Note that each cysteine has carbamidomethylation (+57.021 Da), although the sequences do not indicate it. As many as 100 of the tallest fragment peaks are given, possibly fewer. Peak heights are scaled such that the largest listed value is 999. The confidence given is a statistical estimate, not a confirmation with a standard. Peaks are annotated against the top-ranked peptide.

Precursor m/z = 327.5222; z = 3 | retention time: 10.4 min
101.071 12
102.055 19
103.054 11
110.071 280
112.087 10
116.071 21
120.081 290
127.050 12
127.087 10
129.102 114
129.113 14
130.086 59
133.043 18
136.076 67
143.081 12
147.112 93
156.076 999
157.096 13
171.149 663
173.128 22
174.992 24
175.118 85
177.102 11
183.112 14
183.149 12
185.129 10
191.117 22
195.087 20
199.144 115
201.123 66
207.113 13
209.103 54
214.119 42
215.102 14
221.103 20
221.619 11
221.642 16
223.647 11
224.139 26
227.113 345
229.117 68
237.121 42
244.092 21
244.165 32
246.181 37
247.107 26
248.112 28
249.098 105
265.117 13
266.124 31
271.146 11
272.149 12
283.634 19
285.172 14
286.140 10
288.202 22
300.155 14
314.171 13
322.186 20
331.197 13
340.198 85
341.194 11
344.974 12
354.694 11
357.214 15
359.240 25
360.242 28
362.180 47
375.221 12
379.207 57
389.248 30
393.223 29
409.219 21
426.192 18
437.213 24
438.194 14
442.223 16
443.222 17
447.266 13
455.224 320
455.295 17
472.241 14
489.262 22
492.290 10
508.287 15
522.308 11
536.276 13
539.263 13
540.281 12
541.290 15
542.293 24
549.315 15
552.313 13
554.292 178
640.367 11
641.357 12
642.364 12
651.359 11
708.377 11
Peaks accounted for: y1 +K = 147.112; y2 +V = 246.181; y3 +E = 375.221; y4 +N = 489.262; b2 +QH = 266.124; b3 +L = 379.207; b4 +I = 492.290; y1-H2O = 129.102; y1-NH3 = 130.086; y3-H2O = 357.214; y4-NH3 = 472.241; b2-H2O = 248.112; b2-NH3 = 249.098; b3-NH3 = 362.180; b7-NH3²⁺ = 409.219; a1 = 101.071; immonium E = 102.055; immonium H = 110.071
Sequence: QHLINEVK (confidence 50%); QHLLNEVK (confidence 50%)
I/L variants: identical fragment masses.

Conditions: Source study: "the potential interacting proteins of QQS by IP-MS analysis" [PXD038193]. Sample source (organism): Arabidopsis thaliana. Proteins were proteolysed with trypsin. Measured on LTQ (HCD).